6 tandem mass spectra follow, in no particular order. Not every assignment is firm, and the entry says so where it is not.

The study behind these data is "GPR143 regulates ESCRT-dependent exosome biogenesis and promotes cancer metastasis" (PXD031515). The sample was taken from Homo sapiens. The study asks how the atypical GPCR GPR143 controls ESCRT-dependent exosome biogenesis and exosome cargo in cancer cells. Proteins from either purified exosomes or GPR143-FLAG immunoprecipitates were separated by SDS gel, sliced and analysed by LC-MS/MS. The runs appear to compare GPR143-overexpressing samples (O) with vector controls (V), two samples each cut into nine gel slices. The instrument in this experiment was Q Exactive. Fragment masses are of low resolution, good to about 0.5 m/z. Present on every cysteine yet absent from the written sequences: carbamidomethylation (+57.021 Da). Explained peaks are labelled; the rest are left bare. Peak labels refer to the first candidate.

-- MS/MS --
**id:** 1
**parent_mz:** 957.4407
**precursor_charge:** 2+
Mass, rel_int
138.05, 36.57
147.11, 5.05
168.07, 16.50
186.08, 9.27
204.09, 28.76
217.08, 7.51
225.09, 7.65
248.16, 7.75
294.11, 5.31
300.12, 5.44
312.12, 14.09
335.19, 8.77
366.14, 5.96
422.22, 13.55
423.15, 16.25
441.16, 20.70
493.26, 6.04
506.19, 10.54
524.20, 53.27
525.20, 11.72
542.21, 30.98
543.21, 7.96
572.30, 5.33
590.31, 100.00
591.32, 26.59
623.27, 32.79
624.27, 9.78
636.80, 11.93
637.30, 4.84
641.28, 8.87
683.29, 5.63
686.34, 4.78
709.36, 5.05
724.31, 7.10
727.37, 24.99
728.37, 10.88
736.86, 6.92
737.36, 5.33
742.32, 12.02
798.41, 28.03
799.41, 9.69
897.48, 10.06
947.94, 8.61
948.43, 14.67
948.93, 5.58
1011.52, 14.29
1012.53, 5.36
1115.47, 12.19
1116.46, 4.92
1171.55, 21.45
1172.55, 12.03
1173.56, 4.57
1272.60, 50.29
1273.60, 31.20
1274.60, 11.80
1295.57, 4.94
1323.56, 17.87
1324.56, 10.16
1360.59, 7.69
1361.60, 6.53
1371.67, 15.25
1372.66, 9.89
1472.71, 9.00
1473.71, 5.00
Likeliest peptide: unidentified
Precursor neutral mass: 1912.867 Da

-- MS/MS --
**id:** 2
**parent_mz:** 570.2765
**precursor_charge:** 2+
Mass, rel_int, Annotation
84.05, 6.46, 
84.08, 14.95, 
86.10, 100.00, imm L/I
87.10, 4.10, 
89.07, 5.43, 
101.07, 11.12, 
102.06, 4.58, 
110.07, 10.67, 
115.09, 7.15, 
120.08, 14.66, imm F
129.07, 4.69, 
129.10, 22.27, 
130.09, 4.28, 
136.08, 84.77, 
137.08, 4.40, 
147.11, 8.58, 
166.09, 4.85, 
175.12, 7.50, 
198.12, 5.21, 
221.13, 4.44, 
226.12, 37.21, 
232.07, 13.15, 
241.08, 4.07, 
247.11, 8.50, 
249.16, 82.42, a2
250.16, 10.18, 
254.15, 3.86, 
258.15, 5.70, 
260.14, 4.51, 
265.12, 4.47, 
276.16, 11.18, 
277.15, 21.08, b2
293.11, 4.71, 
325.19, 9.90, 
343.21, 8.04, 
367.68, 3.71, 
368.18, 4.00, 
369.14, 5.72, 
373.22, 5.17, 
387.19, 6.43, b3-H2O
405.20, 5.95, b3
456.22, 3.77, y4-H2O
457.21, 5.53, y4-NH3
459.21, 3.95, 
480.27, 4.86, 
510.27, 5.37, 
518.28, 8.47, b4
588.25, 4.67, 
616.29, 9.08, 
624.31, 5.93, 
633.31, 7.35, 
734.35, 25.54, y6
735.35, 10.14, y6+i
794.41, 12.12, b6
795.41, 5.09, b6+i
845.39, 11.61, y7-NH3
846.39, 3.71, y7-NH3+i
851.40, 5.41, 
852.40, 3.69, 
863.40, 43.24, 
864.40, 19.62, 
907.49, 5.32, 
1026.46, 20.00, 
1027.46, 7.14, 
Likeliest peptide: (ac)-SM(ox)QLFENVI isolated at M+1 (0.55); alternatively something else (0.45)
Precursor neutral mass: 1138.538 Da (M+1 peak)

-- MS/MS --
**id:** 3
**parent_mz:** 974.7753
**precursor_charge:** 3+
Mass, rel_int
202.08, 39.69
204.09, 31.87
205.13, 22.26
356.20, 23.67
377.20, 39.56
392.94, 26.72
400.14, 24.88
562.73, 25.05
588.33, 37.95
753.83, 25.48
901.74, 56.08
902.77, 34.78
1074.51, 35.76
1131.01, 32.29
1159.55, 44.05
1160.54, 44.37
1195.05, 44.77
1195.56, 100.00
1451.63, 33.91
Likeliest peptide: none found
Precursor neutral mass: 2921.304 Da

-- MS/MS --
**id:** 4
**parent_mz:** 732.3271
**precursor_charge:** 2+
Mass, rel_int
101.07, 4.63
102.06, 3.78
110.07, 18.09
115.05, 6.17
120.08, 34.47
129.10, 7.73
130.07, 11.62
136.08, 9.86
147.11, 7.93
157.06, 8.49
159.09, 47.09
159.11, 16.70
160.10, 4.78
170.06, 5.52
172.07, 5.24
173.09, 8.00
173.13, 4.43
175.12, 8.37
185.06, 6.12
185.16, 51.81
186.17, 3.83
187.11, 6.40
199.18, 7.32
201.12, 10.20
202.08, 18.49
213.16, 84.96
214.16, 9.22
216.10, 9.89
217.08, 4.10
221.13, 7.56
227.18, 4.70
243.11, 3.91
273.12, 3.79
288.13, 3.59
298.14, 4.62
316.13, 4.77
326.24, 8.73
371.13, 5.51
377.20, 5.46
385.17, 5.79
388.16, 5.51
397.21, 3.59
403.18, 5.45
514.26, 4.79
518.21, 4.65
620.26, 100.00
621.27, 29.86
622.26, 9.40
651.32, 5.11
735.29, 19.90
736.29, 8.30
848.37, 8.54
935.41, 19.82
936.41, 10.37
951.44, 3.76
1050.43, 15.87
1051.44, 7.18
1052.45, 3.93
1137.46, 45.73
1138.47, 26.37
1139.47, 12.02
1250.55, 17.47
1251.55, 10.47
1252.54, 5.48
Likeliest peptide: unassigned
Precursor neutral mass: 1462.640 Da

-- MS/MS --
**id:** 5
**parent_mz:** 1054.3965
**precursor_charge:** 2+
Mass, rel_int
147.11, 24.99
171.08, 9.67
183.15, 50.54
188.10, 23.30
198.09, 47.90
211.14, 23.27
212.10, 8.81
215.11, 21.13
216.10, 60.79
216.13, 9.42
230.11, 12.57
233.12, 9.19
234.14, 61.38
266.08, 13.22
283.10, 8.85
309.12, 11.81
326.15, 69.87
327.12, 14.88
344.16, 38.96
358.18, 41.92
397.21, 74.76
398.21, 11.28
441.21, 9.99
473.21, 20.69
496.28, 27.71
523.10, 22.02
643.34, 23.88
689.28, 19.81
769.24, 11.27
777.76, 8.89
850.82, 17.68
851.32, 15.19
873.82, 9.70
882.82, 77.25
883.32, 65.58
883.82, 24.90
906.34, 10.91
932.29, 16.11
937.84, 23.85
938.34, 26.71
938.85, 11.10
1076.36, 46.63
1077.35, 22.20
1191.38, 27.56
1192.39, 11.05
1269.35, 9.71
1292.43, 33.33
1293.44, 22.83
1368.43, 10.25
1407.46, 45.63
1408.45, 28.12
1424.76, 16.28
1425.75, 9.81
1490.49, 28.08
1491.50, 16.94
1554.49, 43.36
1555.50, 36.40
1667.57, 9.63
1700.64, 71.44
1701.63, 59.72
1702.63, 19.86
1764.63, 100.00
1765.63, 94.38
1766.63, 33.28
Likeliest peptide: no peptide assigned
Precursor neutral mass: 2106.778 Da

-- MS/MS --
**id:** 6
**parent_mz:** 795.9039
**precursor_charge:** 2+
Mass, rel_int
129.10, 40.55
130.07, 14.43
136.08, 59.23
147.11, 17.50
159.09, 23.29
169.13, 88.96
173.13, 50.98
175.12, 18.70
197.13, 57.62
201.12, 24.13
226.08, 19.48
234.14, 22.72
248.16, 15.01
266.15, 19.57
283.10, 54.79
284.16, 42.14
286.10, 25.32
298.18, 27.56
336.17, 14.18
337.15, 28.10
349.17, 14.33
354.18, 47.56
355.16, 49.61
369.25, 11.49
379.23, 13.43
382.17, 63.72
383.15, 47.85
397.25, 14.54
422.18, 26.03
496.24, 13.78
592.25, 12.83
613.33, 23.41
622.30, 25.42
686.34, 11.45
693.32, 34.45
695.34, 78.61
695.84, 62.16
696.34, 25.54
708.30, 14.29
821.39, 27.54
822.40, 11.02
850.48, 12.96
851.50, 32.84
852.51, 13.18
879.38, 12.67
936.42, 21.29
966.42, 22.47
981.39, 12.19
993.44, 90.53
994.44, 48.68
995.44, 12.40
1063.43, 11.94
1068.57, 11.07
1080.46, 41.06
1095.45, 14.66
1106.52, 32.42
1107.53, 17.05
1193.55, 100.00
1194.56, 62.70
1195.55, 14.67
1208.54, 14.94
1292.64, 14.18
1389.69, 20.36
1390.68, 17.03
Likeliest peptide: unidentified
Precursor neutral mass: 1589.793 Da